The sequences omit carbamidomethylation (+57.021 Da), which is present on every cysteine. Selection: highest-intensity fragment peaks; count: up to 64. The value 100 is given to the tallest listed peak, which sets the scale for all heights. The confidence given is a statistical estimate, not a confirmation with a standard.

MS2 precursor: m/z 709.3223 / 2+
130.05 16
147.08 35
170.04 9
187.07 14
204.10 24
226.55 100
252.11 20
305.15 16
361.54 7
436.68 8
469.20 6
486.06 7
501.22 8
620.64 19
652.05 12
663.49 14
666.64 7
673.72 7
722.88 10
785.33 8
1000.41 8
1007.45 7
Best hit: NHKEEM[Oxidation]SQLTGQ
P(correct): 0.99
Could also be: none found
Mods: oxidation on M6 | Monoisotopic mass: 1416.6303 Da | Mass error: -0.2 ppm | Bonds covered: 7 of 11 | From protein: Keratin, type I cytoskeletal 9 (KRT9, P35527) | Measured neutral mass: 1416.630 Da | Specificity: one end was not made by the enzyme | Residues the ladder does not order: N1-H2, K3-M6
Peak assignments: 147.08 -> y1+, 204.10 -> y2+, 252.11 -> b2+, 130.05 -> y1-NH3+, 305.15 -> y3+, 187.07 -> y2-NH3+, 785.33 -> b6+, 1000.41 -> b8+, 436.68 -> b7++

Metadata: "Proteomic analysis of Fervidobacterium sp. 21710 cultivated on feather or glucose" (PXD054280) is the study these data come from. Experimental condition: organism: Fervidobacterium sp; strain: DSM 21710; genome: CP126500. The peptides result from digestion with trypsin. Data were collected on Orbitrap Exploris 480.